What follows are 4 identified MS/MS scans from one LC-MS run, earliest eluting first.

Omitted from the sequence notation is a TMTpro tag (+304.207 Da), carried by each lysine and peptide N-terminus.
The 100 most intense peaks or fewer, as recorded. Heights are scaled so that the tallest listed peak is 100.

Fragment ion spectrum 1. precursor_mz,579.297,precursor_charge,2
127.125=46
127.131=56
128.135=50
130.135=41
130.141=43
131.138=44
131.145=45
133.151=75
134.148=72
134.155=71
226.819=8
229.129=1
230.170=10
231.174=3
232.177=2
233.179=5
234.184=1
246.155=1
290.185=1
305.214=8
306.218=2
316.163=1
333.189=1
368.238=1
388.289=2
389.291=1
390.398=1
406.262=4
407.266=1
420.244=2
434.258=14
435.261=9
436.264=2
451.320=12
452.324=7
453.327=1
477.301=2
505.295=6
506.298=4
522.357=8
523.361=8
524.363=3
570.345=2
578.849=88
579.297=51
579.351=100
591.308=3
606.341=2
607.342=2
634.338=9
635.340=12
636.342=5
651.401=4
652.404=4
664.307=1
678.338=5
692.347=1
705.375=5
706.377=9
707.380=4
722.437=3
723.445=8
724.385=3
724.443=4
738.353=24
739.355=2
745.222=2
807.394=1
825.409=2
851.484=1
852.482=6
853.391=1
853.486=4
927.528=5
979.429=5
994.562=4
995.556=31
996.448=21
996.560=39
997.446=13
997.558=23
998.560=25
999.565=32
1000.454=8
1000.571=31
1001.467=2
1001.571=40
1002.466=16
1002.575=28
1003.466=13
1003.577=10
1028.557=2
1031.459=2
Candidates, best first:
#1 DGNSFSAR - strong
Precursor neutral mass: 1156.579 Da; Stretches of unproven order: G2-N3, A7-R8
Ions assigned:
127.13 reporter ion
127.13 reporter ion
128.14 reporter ion
130.14 reporter ion
130.14 reporter ion
131.14 reporter ion
131.15 reporter ion
133.15 reporter ion
134.15 reporter ion
134.16 reporter ion
229.13 y2-NH3
246.16 y2
305.21 whole tag
306.22 whole tag isotope
316.16 y3-NH3
333.19 y3
420.24 b1
579.30 precursor++
591.31 b3
664.31 y6-NH3
678.34 b4
738.35 y7
739.36 y7 isotope
807.39 b5-H2O
825.41 b5

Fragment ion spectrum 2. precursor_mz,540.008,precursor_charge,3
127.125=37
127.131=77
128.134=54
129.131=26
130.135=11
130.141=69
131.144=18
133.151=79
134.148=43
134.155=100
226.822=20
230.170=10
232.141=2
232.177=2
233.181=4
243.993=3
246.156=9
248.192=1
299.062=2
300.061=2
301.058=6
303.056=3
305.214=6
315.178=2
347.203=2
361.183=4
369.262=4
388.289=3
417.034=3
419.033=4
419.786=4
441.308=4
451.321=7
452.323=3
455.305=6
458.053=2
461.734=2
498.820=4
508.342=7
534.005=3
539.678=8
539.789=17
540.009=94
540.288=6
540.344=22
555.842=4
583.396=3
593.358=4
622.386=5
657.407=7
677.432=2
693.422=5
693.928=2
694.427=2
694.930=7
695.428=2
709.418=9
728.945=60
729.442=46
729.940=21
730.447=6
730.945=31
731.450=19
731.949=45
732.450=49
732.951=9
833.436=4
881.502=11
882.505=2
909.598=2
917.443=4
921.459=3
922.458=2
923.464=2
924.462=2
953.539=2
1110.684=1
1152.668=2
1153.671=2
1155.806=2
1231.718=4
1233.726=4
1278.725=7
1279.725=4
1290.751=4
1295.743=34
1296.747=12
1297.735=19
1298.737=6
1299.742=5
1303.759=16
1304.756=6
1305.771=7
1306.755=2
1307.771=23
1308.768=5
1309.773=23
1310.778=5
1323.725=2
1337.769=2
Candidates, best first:
#1 KTASNGK - strong
Precursor neutral mass: 1617.002 Da; Stretches of unproven order: none
Ions assigned:
127.13 reporter ion
127.13 reporter ion
128.13 reporter ion
129.13 reporter ion
130.14 reporter ion
130.14 reporter ion
131.14 reporter ion
133.15 reporter ion
134.15 reporter ion
134.16 reporter ion
305.21 whole tag
369.26 b1++
419.79 b2++
451.32 y1
452.32 y1 isotope
455.31 b3++
498.82 b4++
508.34 y2
534.01 precursor-H2O+++
540.01 precursor+++
540.34 precursor+++ isotope
555.84 b5++
622.39 y3
709.42 y4
881.50 y6
882.51 y6 isotope
909.60 b3
1110.68 b5

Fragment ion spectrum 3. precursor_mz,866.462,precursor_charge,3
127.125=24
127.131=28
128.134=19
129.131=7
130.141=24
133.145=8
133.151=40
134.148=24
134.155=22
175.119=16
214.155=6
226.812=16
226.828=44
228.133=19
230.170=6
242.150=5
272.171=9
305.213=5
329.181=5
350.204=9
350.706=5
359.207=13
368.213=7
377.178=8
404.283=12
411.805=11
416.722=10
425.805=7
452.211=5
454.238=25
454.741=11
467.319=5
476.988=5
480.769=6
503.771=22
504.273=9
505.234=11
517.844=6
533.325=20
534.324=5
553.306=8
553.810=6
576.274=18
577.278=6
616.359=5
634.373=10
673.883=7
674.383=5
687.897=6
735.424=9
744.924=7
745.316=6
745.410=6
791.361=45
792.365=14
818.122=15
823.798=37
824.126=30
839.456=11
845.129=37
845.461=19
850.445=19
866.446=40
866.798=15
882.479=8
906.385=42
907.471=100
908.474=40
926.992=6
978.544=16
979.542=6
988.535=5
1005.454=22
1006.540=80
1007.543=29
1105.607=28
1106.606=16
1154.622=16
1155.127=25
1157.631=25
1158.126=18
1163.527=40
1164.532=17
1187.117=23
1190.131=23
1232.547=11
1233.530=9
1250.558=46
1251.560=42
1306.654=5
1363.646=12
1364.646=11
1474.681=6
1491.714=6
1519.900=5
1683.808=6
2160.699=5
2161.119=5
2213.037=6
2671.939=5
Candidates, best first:
#1 KLM[Oxidation]TEFNYNSVM[Oxidation]QVPR - strong
Precursor neutral mass: 2596.364 Da; Stretches of unproven order: K1-L2, M3-F6, Y8-N9, V11-V14
Ions assigned:
127.13 reporter ion
127.13 reporter ion
128.13 reporter ion
129.13 reporter ion
130.14 reporter ion
133.15 reporter ion
133.15 reporter ion
134.15 reporter ion
134.16 reporter ion
175.12 y1
272.17 y2
305.21 whole tag
416.72 y7++
425.81 b2++
687.90 b6++
744.92 b7++
745.41 y6
845.13 precursor-CH4SO+++
845.46 precursor-CH4SO+++ isotope
882.48 y8-CH4SO
926.99 b10++
1306.65 y11-CH4SO
Probably mixed in: VETTDGVVQLSGTVDSQAQSDR (3+, m/z 866.10): y3 377.18, y4 505.23, b2 533.33, y5 576.27, b3 634.37, b4 735.42, y7 791.36, b5 850.45, b6 907.47, b7 1006.54, b8 1105.61, y11 1163.53, y12 1250.56, y13 1363.65, y14 1491.71

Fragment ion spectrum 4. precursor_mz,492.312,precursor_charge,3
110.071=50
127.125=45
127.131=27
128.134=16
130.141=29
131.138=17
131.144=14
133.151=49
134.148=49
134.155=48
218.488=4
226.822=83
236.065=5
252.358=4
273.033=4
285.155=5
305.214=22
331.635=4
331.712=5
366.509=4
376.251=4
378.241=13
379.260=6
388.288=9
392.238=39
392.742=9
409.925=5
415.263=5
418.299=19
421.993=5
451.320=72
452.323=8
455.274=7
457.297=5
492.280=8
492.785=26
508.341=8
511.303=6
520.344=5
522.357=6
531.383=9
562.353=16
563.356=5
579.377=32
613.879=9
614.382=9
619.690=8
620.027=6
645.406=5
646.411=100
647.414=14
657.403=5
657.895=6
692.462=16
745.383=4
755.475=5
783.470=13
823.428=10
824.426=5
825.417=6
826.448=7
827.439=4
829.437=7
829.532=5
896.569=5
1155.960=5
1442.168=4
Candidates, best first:
#1 LLDHLQK - very strong
Precursor neutral mass: 1473.914 Da; Stretches of unproven order: none
Ions assigned:
110.07 immonium H
127.13 reporter ion
127.13 reporter ion
128.13 reporter ion
130.14 reporter ion
131.14 reporter ion
131.14 reporter ion
133.15 reporter ion
134.15 reporter ion
134.16 reporter ion
305.21 whole tag
392.24 b4++
392.74 b4++ isotope
415.26 y4++
418.30 b1
451.32 y1
452.32 y1 isotope
531.38 b2
562.35 y2-NH3
563.36 y2-NH3 isotope
579.38 y2
646.41 b3
647.41 b3 isotope
692.46 y3
755.48 a4
783.47 b4

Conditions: Peptides were produced with trypsin as the protease. Instrument for these spectra: Orbitrap Fusion Lumos.